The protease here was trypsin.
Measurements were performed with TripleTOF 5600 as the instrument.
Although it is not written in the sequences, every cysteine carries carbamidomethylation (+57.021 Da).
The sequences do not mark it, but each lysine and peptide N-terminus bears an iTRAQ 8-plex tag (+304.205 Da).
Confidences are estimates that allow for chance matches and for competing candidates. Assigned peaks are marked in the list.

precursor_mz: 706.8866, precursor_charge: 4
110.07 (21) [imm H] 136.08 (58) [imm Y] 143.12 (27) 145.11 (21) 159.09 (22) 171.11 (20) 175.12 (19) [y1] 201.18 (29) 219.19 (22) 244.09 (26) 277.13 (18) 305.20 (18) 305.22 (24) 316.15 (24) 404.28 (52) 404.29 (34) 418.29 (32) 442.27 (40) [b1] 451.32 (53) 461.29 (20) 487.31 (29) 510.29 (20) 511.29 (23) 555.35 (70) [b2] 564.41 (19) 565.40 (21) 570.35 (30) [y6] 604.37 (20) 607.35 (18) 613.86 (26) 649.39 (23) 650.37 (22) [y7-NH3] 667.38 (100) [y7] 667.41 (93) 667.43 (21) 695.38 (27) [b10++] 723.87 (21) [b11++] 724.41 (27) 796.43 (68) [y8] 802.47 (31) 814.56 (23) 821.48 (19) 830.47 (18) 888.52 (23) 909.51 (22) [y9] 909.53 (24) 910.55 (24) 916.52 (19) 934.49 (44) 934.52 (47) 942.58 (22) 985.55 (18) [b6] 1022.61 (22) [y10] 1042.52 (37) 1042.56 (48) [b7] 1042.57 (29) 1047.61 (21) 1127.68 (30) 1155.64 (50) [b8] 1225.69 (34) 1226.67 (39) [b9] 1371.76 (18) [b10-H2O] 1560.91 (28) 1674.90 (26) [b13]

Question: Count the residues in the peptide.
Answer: The peptide is 24 residues long.

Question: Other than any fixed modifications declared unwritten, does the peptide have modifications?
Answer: No, there is none to report.

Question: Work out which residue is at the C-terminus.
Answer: Arginine [R].

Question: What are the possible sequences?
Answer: HLPFEGGLAYGIDQLLEPPGLGAR
Match confidence: almost certain, 99%
Runners-up: none